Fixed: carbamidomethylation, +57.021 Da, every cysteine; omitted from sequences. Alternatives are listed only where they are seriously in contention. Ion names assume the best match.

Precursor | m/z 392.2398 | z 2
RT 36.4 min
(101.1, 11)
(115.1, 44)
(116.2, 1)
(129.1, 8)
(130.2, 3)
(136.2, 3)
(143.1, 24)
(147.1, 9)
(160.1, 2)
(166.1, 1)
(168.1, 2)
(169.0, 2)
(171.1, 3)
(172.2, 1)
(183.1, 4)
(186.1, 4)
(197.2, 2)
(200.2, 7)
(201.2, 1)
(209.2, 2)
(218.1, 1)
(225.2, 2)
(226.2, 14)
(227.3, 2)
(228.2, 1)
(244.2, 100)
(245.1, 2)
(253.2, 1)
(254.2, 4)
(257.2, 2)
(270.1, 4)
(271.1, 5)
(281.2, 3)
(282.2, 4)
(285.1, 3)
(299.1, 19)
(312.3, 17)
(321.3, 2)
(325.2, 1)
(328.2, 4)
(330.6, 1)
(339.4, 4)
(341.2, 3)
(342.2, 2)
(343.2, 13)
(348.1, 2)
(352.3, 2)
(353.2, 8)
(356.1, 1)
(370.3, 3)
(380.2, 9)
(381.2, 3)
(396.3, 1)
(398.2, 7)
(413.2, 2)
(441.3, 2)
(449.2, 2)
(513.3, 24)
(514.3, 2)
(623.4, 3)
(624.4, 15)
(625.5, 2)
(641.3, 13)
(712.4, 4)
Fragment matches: 147.1 y(1), 244.2 y(2), 343.2 y(3), 513.3 y(5), 641.3 y(6), 712.4 y(7), 143.1 b(2), 271.1 b(3), 328.2 b(4), 441.3 b(5), 129.1 y(1)-H2O, 226.2 y(2)-H2O, 623.4 y(6)-H2O, 624.4 y(6)-NH3, 254.2 b(3)-NH3, 115.1 a(2), 413.2 a(5), 514.3 y(5) 13C, 625.5 y(6)-NH3 13C
Peptide: AAQGIVPK
Certainty: 99%
Elemental formula: C35H62N10O10
Calculated monoisotopic mass: 782.4650 Da
Error: +0.0 ppm
Explained intensity: 64%
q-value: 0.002
Measured neutral mass: 782.465 Da

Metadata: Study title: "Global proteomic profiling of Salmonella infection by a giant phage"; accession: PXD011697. Source organism: Salmonella phage SPN3US. Conditions of this sample: material: cells; medium: M9CA medium with glucose. Digest: trypsin. Which instrument? Orbitrap Fusion Lumos. Expect fragment mass errors of up to 0.5 m/z.